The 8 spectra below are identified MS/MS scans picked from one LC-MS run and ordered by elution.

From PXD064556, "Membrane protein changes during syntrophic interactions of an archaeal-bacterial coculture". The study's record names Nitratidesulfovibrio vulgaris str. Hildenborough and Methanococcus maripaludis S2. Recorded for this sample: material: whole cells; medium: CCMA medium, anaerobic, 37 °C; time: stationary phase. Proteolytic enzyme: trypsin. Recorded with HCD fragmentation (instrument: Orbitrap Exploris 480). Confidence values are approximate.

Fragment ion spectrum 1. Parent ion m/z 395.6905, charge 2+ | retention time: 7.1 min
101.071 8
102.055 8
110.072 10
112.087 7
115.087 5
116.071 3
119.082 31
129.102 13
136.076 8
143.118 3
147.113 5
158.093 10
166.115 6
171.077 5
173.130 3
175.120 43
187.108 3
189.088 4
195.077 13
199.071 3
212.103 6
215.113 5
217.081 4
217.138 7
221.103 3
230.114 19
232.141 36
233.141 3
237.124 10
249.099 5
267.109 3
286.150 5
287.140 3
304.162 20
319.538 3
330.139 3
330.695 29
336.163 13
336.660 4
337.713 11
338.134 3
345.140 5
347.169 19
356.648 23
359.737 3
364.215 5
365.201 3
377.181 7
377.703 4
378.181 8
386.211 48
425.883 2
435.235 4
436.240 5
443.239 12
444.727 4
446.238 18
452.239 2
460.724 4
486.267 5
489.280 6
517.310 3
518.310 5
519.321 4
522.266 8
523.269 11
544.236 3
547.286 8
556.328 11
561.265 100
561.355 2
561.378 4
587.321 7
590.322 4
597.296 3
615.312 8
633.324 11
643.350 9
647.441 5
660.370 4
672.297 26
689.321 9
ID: TQDVDGR
P(correct): 0.99
Error: +6.0 ppm
Share of listed intensity explained: 40%
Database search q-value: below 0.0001
Neutral mass: 789.366 Da
Peak assignments:
175.120: y_1
232.141: y_2
347.169: y_3
446.238: y_4
561.265: y_5
689.321: y_6
230.114: b_2
345.140: b_3
158.093: y_1-NH3
215.113: y_2-NH3
330.139: y_3-NH3
544.236: y_5-NH3
672.297: y_6-NH3
336.163: y_6-H2O++
212.103: b_2-H2O
101.071: imm(Q)
112.087: imm(R-NH3)

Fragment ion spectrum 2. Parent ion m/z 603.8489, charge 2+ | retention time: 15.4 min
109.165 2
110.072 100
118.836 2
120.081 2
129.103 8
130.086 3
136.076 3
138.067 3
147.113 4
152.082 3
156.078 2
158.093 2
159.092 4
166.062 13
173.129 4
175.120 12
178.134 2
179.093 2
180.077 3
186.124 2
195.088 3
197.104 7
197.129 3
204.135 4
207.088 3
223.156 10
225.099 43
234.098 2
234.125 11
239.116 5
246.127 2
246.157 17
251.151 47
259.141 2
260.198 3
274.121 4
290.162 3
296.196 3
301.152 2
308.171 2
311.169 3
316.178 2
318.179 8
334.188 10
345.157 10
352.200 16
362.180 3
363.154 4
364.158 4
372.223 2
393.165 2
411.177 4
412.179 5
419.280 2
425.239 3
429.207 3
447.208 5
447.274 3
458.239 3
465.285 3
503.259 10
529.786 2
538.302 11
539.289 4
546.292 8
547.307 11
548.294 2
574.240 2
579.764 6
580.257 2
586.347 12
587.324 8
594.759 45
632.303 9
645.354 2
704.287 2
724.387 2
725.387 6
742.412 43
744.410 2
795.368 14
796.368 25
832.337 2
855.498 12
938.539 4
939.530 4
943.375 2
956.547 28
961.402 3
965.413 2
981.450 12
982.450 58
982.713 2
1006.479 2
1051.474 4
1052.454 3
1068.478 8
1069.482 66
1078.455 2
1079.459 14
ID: LHTLPVVENGK
P(correct): 0.99
Error: +5.3 ppm
Share of listed intensity explained: 40%
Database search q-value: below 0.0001
Neutral mass: 1205.683 Da
Peak assignments:
147.113: y_1
204.135: y_2
318.179: y_3
546.292: y_5
645.354: y_6
742.412: y_7
855.498: y_8
956.547: y_9
547.307: y_10++
251.151: b_2
352.200: b_3
465.285: b_4
129.103: y_1-H2O
130.086: y_1-NH3
186.124: y_2-H2O
301.152: y_3-NH3
429.207: y_4-H2O
725.387: y_7-NH3
938.539: y_9-H2O
538.302: y_10-H2O++
334.188: b_3-H2O
447.274: b_4-H2O
223.156: a_2
296.196: int(PVV)
425.239: int(PVVE)
539.289: int(PVVEN)
110.072: imm(H)
Further peaks fit a co-eluting peptide: HSWYEGAEAR, charge 2, m/z 603.27; its peaks: y_1 175.120, b_2 225.099, y_2 246.157, b_3 411.177, y_5 503.259, b_4 574.240, y_6 632.303, y_7 795.368, y_8 981.450, y_9 1068.478

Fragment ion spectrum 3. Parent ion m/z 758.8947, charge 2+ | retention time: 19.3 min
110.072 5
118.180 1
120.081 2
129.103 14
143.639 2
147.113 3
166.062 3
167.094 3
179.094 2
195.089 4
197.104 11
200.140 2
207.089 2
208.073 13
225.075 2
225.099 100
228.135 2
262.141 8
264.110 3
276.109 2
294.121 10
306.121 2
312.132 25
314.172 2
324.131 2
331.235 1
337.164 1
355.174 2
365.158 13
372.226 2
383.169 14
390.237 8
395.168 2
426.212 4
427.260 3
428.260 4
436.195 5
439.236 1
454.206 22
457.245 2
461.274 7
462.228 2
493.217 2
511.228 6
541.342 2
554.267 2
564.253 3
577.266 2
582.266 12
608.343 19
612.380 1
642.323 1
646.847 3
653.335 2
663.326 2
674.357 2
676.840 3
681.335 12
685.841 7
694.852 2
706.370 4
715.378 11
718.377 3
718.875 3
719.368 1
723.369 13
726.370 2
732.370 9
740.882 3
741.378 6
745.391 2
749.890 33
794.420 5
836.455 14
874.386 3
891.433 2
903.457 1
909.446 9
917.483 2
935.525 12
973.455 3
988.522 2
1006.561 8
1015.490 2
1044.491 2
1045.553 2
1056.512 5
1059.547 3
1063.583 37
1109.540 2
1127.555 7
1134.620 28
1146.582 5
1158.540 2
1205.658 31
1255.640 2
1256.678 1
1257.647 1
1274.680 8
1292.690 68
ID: SHSAAGAVIDFAKDK
P(correct): 0.99
Error: +4.4 ppm
Share of listed intensity explained: 83%
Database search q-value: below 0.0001
Neutral mass: 1515.775 Da
Peak assignments:
147.113: y_1
262.141: y_2
390.237: y_3
461.274: y_4
608.343: y_5
723.369: y_6
836.455: y_7
935.525: y_8
1006.561: y_9
1063.583: y_10
1134.620: y_11
1205.658: y_12
1292.690: y_13
646.847: y_13++
715.378: y_14++
225.099: b_2
312.132: b_3
383.169: b_4
454.206: b_5
511.228: b_6
582.266: b_7
681.335: b_8
794.420: b_9
909.446: b_10
1056.512: b_11
1127.555: b_12
1255.640: b_13
685.841: b_14++
129.103: y_1-H2O
372.226: y_3-H2O
1274.680: y_13-H2O
706.370: y_14-H2O++
207.089: b_2-H2O
294.121: b_3-H2O
365.158: b_4-H2O
436.195: b_5-H2O
493.217: b_6-H2O
564.253: b_7-H2O
663.326: b_8-H2O
891.433: b_10-H2O
1109.540: b_12-H2O
676.840: b_14-H2O++
197.104: a_2
355.174: a_4
426.212: a_5
554.267: a_7
653.335: a_8
749.890: p-H2O++
200.140: int(AK)
228.135: int(GAV)
110.072: imm(H)
120.081: imm(F)

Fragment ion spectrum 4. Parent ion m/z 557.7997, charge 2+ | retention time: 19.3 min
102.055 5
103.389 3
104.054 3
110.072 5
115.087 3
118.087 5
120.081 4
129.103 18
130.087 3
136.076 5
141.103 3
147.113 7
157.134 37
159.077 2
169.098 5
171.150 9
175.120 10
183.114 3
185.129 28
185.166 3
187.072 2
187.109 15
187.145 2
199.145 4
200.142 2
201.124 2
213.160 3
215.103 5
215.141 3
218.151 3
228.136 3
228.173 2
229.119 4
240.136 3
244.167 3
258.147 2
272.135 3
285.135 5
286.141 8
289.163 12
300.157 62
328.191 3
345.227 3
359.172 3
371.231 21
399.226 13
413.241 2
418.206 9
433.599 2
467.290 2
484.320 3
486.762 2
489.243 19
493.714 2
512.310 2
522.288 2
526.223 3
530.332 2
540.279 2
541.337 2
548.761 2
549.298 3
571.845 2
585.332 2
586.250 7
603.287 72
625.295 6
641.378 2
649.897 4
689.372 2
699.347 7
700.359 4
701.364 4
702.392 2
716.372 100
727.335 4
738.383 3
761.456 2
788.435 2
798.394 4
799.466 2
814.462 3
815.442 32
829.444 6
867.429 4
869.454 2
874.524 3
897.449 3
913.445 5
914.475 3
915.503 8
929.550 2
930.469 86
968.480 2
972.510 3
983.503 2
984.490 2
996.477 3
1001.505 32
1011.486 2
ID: LADVLNAENR
P(correct): 0.99
Error: +6.3 ppm
Share of listed intensity explained: 71%
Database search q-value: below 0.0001
Neutral mass: 1113.585 Da
Peak assignments:
175.120: y_1
289.163: y_2
418.206: y_3
489.243: y_4
603.287: y_5
716.372: y_6
815.442: y_7
930.469: y_8
1001.505: y_9
185.129: b_2
300.157: b_3
399.226: b_4
512.310: b_5
272.135: y_2-NH3
699.347: y_6-NH3
913.445: y_8-NH3
983.503: y_9-H2O
157.134: a_2
371.231: a_4
159.077: int(AD-CO)
185.166: int(VL-CO)
187.072: int(AD)
187.109: int(DV-CO)
200.142: int(LN-CO)
213.160: int(VL)
215.103: int(DV)
228.136: int(LN)
286.141: int(ADV)
328.191: int(DVL)
102.055: imm(E)

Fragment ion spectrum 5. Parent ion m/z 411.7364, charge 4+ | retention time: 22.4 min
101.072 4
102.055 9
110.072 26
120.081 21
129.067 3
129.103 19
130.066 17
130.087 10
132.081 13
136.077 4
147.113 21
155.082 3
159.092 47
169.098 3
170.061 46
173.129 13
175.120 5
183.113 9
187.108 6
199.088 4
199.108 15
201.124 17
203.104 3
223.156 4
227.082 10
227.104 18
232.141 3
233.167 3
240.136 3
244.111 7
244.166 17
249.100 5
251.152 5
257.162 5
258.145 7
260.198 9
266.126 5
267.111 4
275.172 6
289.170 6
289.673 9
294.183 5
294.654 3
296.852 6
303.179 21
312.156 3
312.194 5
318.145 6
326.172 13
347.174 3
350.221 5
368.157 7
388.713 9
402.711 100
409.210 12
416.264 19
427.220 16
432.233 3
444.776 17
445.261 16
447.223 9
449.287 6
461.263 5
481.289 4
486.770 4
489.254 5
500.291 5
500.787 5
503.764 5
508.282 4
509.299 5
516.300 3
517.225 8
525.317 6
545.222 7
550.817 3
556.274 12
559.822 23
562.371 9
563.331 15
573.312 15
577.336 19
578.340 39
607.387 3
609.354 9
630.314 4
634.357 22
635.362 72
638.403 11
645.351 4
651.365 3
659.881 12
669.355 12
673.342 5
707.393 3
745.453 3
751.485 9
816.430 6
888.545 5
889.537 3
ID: PEVTVTEHLLLHQK
P(correct): 0.99
Error: +7.4 ppm
Share of listed intensity explained: 29%
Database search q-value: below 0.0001
Neutral mass: 1642.916 Da
Peak assignments:
147.113: y_1
275.172: y_2
525.317: y_4
638.403: y_5
751.485: y_6
888.545: y_7
444.776: y_7++
296.852: y_7+++
509.299: y_8++
559.822: y_9++
609.354: y_10++
659.881: y_11++
516.300: y_13+++
227.104: b_2
326.172: b_3
427.220: b_4
447.223: b_8++
503.764: b_9++
129.103: y_1-H2O
130.087: y_1-NH3
257.162: y_2-H2O
258.145: y_2-NH3
500.291: y_8-H2O++
500.787: y_8-NH3++
550.817: y_9-H2O++
651.365: y_11-NH3++
409.210: b_4-H2O
508.282: b_5-H2O
199.108: a_2
368.157: int(TEH)
101.072: imm(Q)
102.055: imm(E)
110.072: imm(H)
Further peaks fit a co-eluting peptide: VHLVLVGAGVNR, charge 3, m/z 411.92; its peaks: y_1 175.120, b_3 350.221, b_4 449.287, b_5 562.371, y_6 573.312

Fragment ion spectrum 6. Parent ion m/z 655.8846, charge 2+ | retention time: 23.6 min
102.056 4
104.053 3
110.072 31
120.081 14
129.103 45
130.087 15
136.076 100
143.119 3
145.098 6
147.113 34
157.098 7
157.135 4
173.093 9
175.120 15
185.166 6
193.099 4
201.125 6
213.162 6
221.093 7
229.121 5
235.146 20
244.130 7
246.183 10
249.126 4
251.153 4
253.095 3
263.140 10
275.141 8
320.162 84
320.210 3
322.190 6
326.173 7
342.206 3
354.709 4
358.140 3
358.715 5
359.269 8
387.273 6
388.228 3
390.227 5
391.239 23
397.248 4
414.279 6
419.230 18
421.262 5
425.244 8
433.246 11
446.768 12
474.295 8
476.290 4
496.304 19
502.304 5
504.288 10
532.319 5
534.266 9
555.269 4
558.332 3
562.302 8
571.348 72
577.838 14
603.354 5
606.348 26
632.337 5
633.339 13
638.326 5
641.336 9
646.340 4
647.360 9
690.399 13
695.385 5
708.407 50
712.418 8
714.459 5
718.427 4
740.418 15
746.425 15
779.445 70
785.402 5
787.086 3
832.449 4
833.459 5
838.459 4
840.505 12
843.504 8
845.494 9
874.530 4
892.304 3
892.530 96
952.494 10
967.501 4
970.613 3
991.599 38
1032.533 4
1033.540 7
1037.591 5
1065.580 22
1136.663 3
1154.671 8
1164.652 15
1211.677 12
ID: VGYVLAHPDLVK
P(correct): 0.99
Error: +11.6 ppm
Share of listed intensity explained: 76%
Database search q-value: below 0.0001
Neutral mass: 1309.755 Da
Peak assignments:
147.113: y_1
246.183: y_2
359.269: y_3
474.295: y_4
571.348: y_5
708.407: y_6
354.709: y_6++
779.445: y_7
390.227: y_7++
892.530: y_8
446.768: y_8++
991.599: y_9
496.304: y_9++
1154.671: y_10
577.838: y_10++
1211.677: y_11
606.348: y_11++
157.098: b_2
320.162: b_3
419.230: b_4
532.319: b_5
603.354: b_6
740.418: b_7
952.494: b_9
1065.580: b_10
1164.652: b_11
130.087: y_1-NH3
690.399: y_6-H2O
1136.663: y_10-H2O
129.103: a_2
391.239: a_4
712.418: a_7
1037.591: a_10
185.166: int(VL-CO)
193.099: int(GY-CO)
201.125: int(DL-CO)
213.162: int(VL)
221.093: int(GY)
229.121: int(DL)
235.146: int(YV-CO)
263.140: int(YV)
322.190: int(LAH)
326.173: int(PDL)
425.244: int(PDLV)
433.246: int(GYVL)
110.072: imm(H)
136.076: imm(Y)

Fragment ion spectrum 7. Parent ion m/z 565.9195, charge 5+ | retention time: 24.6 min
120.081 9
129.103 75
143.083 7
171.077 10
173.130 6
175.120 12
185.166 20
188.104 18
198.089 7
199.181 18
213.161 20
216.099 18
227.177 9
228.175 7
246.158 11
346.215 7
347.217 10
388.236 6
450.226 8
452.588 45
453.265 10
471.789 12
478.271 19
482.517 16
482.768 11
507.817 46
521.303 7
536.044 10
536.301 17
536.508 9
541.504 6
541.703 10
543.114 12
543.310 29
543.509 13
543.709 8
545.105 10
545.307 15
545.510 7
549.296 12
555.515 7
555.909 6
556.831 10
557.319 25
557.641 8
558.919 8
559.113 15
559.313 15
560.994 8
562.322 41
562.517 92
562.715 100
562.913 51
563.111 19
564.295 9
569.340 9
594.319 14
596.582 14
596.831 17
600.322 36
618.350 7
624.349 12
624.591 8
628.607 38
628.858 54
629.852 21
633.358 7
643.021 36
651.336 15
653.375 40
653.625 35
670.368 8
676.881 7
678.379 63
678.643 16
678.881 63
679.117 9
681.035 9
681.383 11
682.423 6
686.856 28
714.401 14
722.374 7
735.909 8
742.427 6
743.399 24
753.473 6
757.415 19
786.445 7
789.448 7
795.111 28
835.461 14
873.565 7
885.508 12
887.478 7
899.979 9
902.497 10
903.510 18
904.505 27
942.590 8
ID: NTVKIETLKEGEKPEDGRIPIGVFR
P(correct): 0.99
Error: +5.8 ppm
Share of listed intensity explained: 47%
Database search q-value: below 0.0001
Neutral mass: 2824.561 Da
Peak assignments:
175.120: y_1
507.817: y_9++
629.852: y_11++
678.379: y_12++
452.588: y_12+++
742.427: y_13++
835.461: y_15++
899.979: y_16++
600.322: y_16+++
643.021: y_17+++
714.401: y_19+++
757.415: y_20+++
795.111: y_21+++
904.505: y_24+++
543.114: y_24^5
216.099: b_2
786.445: b_7
735.909: b_13++
198.089: b_2-H2O
188.104: a_2
562.322: p-H2O^5
562.517: p-NH3^5
120.081: imm(F)
543.310: y_24^5 M+1
543.509: y_24^5 M+2
543.709: y_24^5 M+3
562.715: p-NH3^5 M+1
562.913: p-NH3^5 M+2
563.111: p-NH3^5 M+3
678.881: y_12++ M+1

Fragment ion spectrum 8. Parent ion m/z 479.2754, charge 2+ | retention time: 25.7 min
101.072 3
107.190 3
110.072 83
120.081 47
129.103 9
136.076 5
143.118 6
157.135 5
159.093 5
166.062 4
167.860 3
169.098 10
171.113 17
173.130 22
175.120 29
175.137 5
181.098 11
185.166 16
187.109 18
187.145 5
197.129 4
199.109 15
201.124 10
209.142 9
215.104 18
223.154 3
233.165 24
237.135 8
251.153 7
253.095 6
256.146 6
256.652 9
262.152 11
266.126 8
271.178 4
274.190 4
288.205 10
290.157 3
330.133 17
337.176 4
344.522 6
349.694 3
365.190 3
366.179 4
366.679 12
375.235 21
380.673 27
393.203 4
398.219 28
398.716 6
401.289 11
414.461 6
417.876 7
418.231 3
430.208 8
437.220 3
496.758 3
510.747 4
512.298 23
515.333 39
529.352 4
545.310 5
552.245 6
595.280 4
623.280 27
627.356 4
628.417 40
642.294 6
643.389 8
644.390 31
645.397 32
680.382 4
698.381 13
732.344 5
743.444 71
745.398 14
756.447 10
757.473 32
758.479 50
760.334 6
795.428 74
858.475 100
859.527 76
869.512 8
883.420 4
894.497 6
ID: VDDLNLIR
P(correct): 0.99
Error: +7.5 ppm
Share of listed intensity explained: 26%
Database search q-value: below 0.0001
Neutral mass: 956.536 Da
Peak assignments:
175.120: y_1
288.205: y_2
401.289: y_3
515.333: y_4
628.417: y_5
743.444: y_6
858.475: y_7
215.104: b_2
330.133: b_3
271.178: y_2-NH3
187.109: a_2